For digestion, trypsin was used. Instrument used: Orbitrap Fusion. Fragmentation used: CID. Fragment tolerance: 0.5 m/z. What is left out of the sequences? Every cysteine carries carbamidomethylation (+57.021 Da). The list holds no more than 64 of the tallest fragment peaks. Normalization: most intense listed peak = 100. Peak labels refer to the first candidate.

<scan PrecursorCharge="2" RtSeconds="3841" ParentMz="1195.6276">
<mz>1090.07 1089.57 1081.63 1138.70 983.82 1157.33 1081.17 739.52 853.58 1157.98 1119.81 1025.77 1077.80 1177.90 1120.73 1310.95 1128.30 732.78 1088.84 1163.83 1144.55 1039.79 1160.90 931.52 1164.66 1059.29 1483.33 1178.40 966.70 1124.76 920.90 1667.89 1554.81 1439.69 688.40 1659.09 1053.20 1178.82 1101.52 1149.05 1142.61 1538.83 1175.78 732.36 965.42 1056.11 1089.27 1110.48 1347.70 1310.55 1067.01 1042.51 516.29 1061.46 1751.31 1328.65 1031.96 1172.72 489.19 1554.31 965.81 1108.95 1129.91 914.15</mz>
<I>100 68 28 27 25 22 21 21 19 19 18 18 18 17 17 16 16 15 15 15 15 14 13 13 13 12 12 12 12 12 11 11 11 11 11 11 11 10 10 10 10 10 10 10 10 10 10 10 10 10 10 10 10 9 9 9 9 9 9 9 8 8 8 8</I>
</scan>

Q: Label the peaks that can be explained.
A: 516.29 [y4] | 732.36 [y6] | 1077.80 [y9] | 1439.69 [y12] | 1538.83 [y13] | 1089.57 [y19^2] | 1081.63 [b10-NH3]

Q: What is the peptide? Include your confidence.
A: LVPDKGQNVFNTTIMSEIIDR
ID confidence: near certain, 99%

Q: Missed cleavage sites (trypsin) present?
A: Missed after K5; count 1.